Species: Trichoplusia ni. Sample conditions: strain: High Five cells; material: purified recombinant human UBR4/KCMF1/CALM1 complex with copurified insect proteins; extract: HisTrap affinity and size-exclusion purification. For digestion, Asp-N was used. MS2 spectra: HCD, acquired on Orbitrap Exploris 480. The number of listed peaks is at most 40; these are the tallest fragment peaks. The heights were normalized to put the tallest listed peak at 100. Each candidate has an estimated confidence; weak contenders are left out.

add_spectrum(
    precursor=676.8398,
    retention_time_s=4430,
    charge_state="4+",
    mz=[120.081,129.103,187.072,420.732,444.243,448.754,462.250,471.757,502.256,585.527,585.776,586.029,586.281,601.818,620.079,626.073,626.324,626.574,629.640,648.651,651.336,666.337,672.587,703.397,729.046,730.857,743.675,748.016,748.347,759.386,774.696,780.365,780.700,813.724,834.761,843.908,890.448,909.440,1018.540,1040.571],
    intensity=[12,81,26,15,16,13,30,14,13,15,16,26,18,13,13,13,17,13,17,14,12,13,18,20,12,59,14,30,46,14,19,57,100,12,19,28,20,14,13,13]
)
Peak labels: 730.857 -> b12²⁺, 843.908 -> b14²⁺, 187.072 -> y2-H2O, 890.448 -> y8, 672.587 -> precursor-NH3⁴⁺, 444.243 -> b7²⁺, 909.440 -> y16²⁺, 759.386 -> b6, 648.651 -> b16³⁺, 666.337 -> b11²⁺, 601.818 -> b10²⁺, 1018.540 -> y9, 729.046 -> b18³⁺
Potential peptides:
#1 DDMRKLKDVTEEPEKEIKSLDEG [high, 90%]
PTMs: none | Calculated monoisotopic mass: 2703.3273 Da | Share of listed intensity explained: 28% | Bond coverage: 9 of 22 | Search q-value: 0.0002 | Protein: 26S proteasome regulatory subunit 7 (LOC113499378, A0A7E5W5Z7) | Protein positions: 7-29 | Taxon: Trichoplusia ni | Precursor neutral mass: 2703.330 Da | Residues the ladder does not order: D1-L6, D8-T10, P13-E14, I17-K18, S19-G23